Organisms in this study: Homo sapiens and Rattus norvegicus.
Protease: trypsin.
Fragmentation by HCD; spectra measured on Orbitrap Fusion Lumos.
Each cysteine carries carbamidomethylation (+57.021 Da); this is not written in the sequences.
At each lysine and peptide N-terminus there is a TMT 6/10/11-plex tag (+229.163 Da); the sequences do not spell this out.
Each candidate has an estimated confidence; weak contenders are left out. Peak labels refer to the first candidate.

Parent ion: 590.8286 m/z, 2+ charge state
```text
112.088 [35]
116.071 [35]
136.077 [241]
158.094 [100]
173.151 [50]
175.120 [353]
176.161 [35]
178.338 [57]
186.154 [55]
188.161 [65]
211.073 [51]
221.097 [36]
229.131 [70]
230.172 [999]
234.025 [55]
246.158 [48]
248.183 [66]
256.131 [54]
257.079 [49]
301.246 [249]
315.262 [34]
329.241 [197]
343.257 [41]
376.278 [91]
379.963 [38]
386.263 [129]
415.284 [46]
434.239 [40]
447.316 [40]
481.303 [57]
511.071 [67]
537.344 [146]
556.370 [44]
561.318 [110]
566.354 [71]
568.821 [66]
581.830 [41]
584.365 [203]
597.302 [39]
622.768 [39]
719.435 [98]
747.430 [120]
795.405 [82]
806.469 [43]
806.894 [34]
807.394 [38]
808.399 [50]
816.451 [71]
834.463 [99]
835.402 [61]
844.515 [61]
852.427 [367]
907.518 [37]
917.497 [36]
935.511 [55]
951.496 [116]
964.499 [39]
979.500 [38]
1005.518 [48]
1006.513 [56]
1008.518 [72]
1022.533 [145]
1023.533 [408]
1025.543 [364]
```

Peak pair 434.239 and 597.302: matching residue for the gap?
The step is 163.063; tyrosine (Y) has residue mass 163.063 and matches it.

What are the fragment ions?
175.120  y1
246.158  y2
434.239  y4
597.302  y5
795.405  y7
852.427  y8
329.241  b1
386.263  b2
584.365  b4
747.430  b5
834.463  b6
935.511  b7
158.094  y1-17
229.131  y2-17
835.402  y8-17
566.354  b4-18
816.451  b6-18
917.497  b7-18
301.246  a1
556.370  a4
719.435  a5
806.469  a6
907.518  a7
581.830  parent-18^2
256.131  int GPT
112.088  Imm-R-17
136.077  Imm-Y
230.172  tag ion

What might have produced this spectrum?
1. VGPTYSTAR	confident, 99%

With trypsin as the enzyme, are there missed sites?
No.

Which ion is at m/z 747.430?
The signal at m/z 747.430 is annotated b5: the first 5 residues (VGPTY), charge 1+.

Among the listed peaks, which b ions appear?
b1, b2, b4, b5, b6 and b7.